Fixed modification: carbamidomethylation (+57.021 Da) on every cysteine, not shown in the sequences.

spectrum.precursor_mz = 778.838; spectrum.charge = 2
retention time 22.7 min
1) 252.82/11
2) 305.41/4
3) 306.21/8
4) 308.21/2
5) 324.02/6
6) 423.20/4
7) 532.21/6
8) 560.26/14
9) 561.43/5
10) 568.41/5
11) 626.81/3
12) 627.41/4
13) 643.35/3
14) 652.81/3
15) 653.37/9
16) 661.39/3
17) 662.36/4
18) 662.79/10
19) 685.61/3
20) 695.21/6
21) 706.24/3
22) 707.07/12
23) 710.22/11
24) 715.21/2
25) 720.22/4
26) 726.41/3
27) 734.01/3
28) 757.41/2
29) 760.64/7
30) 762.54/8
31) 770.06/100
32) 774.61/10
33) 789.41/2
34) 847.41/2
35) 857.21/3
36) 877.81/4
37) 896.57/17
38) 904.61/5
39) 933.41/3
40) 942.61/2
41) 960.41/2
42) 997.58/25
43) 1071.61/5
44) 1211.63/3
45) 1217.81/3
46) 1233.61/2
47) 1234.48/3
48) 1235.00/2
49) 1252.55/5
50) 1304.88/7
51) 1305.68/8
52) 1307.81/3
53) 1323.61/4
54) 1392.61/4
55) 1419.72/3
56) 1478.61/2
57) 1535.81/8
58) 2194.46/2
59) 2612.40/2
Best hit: HDAHVTGANGYEASK
Confidence: near certain, 98%
Modifications: none
Theoretical neutral mass: 1555.7015 Da
Cleavages seen: 9 of 14
Order not shown by the fragments: H4-V5, G7-A8, N9-G10, Y11-E12, S14-K15
Fragment assignments: b(2) at 252.82 | y(3) at 305.41 | b(3)-H2O at 306.21 | b(3) at 324.02 | a(5) at 532.21 | b(5) at 560.26 | b(5) 13C at 561.43 | b(12)^2+ at 626.81 | b(6)-H2O at 643.35 | y(13)^2+ at 652.81 | b(6) at 661.39 | b(13)^2+ at 662.79 | y(14)^2+ at 710.22 | parent-H2O^2+ at 770.06 | b(8) at 789.41 | y(9) at 896.57 | b(10)-H2O at 942.61 | b(10) at 960.41 | y(10) at 997.58 | y(12) at 1233.61 | b(12)-H2O at 1234.48 | b(12) at 1252.55 | y(13) at 1304.88 | b(13)-H2O at 1305.68 | b(13) at 1323.61 | b(14)-H2O at 1392.61 | y(14) at 1419.72

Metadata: Sample species: Desulfonema magnum str. Montpellier. Conditions of this sample: material: cells; medium: p-cresol; extract: whole-cell lysate, in-solution tryptic digest (shotgun). The proteins underwent trypsin digestion. The instrument was Bruker Daltonics amaZon series. Fragments were measured at unit resolution, so match them within 0.5 m/z.